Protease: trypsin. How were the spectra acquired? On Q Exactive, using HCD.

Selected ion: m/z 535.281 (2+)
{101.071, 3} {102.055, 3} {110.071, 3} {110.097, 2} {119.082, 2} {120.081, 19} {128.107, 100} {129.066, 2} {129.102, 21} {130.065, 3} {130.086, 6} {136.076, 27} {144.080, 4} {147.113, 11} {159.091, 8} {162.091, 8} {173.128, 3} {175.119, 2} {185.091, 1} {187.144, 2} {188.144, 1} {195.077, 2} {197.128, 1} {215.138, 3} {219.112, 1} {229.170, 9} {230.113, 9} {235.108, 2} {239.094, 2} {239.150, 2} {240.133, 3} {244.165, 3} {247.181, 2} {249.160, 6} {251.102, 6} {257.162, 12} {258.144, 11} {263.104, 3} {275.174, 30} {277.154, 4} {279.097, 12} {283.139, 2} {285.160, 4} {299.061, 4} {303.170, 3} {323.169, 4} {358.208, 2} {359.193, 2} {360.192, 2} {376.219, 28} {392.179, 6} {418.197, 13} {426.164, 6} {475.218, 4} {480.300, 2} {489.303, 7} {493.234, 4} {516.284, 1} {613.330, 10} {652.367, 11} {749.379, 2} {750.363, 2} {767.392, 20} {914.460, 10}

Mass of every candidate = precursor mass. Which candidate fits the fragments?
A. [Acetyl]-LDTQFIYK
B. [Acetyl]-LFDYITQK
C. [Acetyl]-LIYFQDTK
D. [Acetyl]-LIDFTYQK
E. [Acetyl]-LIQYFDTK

Candidate B. Series b and y, matched ions: 2 for A, 9 for B, 2 for C, 3 for D and 2 for E.

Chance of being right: 0.85
Marked peaks: Imm-Q = 101.071, Imm-F = 120.081, a(1)+ = 128.107, y(1)-H2O+ = 129.102, y(1)-NH3+ = 130.086, Imm-Y = 136.076, y(1)+ = 147.113, internal IT-CO = 187.144, internal IT-H2O = 197.128, internal IT = 215.138, internal TQ = 230.113, internal FD-CO = 235.108, internal YI-CO = 249.160, internal DY-CO = 251.102, y(2)-H2O+ = 257.162, y(2)-NH3+ = 258.144, internal FD = 263.104, y(2)+ = 275.174, internal YI = 277.154, internal DY = 279.097, b(2)-H2O+ = 285.160, b(2)+ = 303.170, y(3)-H2O+ = 358.208, y(3)-NH3+ = 359.193, y(3)+ = 376.219, internal DYI = 392.179, b(3)+ = 418.197, internal FDY = 426.164, y(4)+ = 489.303, y(5)+ = 652.367, y(6)-H2O+ = 749.379, y(6)-NH3+ = 750.363, y(6)+ = 767.392, y(7)+ = 914.460